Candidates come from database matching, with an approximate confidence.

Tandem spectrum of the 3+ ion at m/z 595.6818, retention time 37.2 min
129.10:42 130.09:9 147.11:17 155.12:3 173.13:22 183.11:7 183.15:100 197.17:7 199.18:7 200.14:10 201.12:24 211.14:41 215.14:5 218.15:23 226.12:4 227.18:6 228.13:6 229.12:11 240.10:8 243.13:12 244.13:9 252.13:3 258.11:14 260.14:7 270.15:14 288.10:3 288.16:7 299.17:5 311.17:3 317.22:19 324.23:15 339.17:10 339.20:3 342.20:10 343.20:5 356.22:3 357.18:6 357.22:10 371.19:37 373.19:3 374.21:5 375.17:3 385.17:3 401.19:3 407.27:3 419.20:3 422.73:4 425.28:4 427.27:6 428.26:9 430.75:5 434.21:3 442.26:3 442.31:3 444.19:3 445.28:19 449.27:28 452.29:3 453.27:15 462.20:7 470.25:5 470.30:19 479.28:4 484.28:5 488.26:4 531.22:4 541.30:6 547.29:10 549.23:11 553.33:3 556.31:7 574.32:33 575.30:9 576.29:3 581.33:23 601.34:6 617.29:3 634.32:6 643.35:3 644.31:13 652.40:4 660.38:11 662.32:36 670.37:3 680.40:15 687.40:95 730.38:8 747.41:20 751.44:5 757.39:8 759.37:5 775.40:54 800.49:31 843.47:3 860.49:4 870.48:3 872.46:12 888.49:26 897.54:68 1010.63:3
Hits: {"ISSMKDLLPILEQVAK": 0.99}
Error: +6.6 ppm
Matched intensity: 86%
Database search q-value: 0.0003
From protein: Chaperonin GroEL (groEL, A0A0K2G9S5)
Protein positions: 226-241
Species: Nitrospira moscoviensis
Neutral mass: 1784.024 Da
Interpreted peaks: [(129.10, "y1-H2O"), (130.09, "y1-NH3"), (147.11, "y1"), (173.13, "a2"), (183.11, "b2-H2O"), (183.15, "internal LP-CO"), (199.18, "internal LL-CO"), (200.14, "y2-H2O"), (201.12, "b2"), (211.14, "internal LP"), (215.14, "internal LE-CO"), (218.15, "y2"), (227.18, "internal LL"), (228.13, "internal QV"), (229.12, "internal DL"), (240.10, "internal EQ-H2O"), (243.13, "internal LE"), (244.13, "internal KD"), (258.11, "internal EQ"), (260.14, "internal MK"), (270.15, "b3-H2O"), (288.16, "b3"), (299.17, "internal QVA"), (317.22, "y3"), (324.23, "internal LLP"), (339.17, "internal EQV-H2O"), (342.20, "internal DLL"), (357.18, "internal EQV"), (357.22, "internal KDL"), (371.19, "internal LEQ"), (375.17, "internal MKD"), (401.19, "b4-H2O"), (419.20, "b4"), (427.27, "y4-H2O"), (434.21, "internal SSMK"), (445.28, "y4"), (449.27, "y8++"), (453.27, "internal PILE"), (462.20, "internal SMKD"), (470.30, "internal KDLL"), (484.28, "internal ILEQ"), (488.26, "internal MKDL"), (541.30, "b10-NH3++"), (547.29, "b5"), (556.31, "y5-H2O"), (574.32, "y5"), (581.33, "internal PILEQ"), (634.32, "a6"), (644.31, "b6-H2O"), (662.32, "b6"), (680.40, "internal PILEQV"), (687.40, "y6"), (747.41, "a7"), (757.39, "b7-H2O"), (775.40, "b7"), (800.49, "y7"), (860.49, "a8"), (870.48, "b8-H2O"), (888.49, "b8"), (897.54, "y8"), (1010.63, "y9")]

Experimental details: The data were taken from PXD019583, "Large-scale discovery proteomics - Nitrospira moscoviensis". Species sampled: Nitrospira moscoviensis. Sample details: strain: M-1; genome: NZ_CP011801.1; material: cells; medium: NOB mineral salts medium with nitrite; setting: membrane bioreactor, steady state; extract: membrane protein fraction (DDM solubilised). Digestion enzyme: trypsin. Tandem mass spectra were obtained on Q Exactive.